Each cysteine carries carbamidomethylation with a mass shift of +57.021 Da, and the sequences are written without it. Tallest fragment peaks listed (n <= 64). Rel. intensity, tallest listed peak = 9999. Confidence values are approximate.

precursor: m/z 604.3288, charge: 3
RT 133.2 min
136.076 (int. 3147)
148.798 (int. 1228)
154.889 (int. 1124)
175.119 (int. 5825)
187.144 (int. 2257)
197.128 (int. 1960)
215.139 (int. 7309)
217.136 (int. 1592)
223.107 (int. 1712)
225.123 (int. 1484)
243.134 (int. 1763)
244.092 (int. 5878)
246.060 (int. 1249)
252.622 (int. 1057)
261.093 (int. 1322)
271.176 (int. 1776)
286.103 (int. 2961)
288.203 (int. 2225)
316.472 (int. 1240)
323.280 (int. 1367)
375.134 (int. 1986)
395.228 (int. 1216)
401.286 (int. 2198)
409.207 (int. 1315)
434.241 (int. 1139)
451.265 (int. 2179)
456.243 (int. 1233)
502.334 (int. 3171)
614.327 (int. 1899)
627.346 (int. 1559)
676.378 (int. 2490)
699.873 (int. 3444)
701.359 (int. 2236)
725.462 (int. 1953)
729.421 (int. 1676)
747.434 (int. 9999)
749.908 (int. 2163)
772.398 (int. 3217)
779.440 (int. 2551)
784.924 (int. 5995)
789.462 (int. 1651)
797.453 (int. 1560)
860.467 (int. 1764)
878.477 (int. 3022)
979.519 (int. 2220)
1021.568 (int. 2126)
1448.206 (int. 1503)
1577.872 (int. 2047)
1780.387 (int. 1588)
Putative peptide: ELAVIRDLEASYYLR
Conf.: 0.99
Modifications: none
Elemental formula: C82H131N21O25
Protein: Dimethylglycine dehydrogenase, mitochondrial (DMGDH, A0A671VKX2)
Taxon: Sparus aurata
Observed mass: 1809.965 Da
Fragment ions: 175.119 [y1] | 288.203 [y2] | 451.265 [y3] | 614.327 [y4] | 701.359 [y5] | 772.398 [y6] | 699.873 [y11^2] | 784.924 [y13^2] | 243.134 [b2] | 797.453 [b7] | 271.176 [y2-NH3] | 434.241 [y3-NH3] | 225.123 [b2-H2O] | 395.228 [b4-H2O] | 779.440 [b7-H2O] | 1021.568 [b9-H2O] | 215.139 [a2] | 136.076 [immonium Y]
Likely also present: GGEMIETLTMGSTTLIR (3+), giving 244.092 [b3] | 375.134 [b4] | 401.286 [y3] | 502.334 [y4] | 747.434 [y7] | 878.477 [y8] | 979.519 [y9]

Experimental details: The analysed material came from Sparus aurata. Experimental condition: material: liver; trial: net handling; time: 45 days. enzyme=trypsin. Instrument for these spectra: Q Exactive.